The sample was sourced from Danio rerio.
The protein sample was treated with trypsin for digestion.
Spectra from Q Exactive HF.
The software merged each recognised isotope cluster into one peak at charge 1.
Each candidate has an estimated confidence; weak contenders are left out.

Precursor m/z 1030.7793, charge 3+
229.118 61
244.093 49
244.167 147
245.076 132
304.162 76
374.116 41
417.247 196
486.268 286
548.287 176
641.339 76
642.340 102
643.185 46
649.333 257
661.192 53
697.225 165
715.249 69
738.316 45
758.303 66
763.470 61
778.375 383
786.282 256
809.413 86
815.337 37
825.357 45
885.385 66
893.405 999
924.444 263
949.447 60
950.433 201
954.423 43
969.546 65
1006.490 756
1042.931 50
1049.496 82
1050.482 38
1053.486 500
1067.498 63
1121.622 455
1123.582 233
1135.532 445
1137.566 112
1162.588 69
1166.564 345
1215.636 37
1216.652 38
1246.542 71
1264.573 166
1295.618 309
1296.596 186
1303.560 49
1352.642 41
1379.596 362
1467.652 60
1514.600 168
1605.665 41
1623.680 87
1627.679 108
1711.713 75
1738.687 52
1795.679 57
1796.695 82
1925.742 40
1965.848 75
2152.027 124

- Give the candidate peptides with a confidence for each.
  VETRPPEDEIEGDDEDEELDETMLER
Confidence: near certain

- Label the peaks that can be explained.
  229.118 b(2) | 245.076 internal ED | 304.162 y(2) | 417.247 y(3) | 486.268 b(4) | 548.287 y(4) | 649.333 y(5) | 778.375 y(6) | 809.413 b(7) | 893.405 y(7) | 924.444 b(8) | 1006.490 y(8) | 1042.931 b(18)++ | 1053.486 b(9) | 1135.532 y(9) | 1166.564 b(10) | 1264.573 y(10) | 1295.618 b(11) | 1352.642 b(12) | 1379.596 y(11) | 1467.652 b(13) | 1605.665 y(13)-H2O | 1623.680 y(13) | 1711.713 b(15) | 1738.687 y(14)

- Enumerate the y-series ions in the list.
  y2, y3, y4, y5, y6, y7, y8, y9, y10, y11, y13 and y14.

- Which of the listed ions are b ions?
  b2, b4, b7, b8, b9, b10, b11, b12, b13, b15 and b18.

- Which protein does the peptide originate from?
  Mitochondrial import receptor subunit TOM22 homolog (tomm22, Q6IQJ1), residues 14 to 39.

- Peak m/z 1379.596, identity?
  The peak at m/z 1379.596 comes from y(11), that is, the last 11 residues (DEELDETMLER), charge 1+.